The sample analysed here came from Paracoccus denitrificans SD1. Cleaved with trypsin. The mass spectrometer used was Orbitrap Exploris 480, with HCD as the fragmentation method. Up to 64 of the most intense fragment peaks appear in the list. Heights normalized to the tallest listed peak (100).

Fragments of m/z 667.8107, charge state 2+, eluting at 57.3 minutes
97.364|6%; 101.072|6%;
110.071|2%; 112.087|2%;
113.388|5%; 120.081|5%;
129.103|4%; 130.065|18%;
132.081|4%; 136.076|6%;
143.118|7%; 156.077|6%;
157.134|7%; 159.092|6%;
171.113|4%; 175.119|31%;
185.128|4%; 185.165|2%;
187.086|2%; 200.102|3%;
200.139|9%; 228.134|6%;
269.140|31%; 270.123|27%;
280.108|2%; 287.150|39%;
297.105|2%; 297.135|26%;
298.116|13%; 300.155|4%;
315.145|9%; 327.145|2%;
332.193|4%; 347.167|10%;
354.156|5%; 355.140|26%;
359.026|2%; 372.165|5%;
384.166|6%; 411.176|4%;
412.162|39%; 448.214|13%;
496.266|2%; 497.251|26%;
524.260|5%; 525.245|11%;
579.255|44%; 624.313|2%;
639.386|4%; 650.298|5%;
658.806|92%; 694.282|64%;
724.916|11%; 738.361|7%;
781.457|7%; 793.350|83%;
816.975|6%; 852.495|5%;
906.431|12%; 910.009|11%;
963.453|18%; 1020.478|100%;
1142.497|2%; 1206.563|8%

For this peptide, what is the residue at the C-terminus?
Arginine, R.

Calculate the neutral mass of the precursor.
From (m/z − 1.00728) × 2 we get 1333.607 Da.

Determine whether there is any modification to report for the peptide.
No reportable modification.

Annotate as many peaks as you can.
175.119: y1 | 347.167: y3 | 448.214: y4 | 579.255: y5 | 694.282: y6 | 793.350: y7 | 906.431: y8 | 963.453: y9 | 1020.478: y10 | 1206.563: y11 | 315.145: b2 | 372.165: b3 | 297.135: b2-H2O | 298.116: b2-NH3 | 354.156: b3-H2O | 355.140: b3-NH3 | 411.176: b4-H2O | 412.162: b4-NH3 | 524.260: b5-H2O | 525.245: b5-NH3 | 624.313: b6-NH3 | 738.361: b7-H2O | 1142.497: b11-H2O | 101.072: a1 | 287.150: a2 | 658.806: precursor-H2O 2+ | 143.118: GI-CO internal | 171.113: GI internal | 228.134: GGI internal | 112.087: imm. R-NH3 | 159.092: imm. W

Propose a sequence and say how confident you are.
QWGGIVDMTGDR
Match confidence: confident
Alternative assignments: none close

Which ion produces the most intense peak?
m/z 1020.478 represents y10, namely the last 10 residues (GGIVDMTGDR), charge 1+.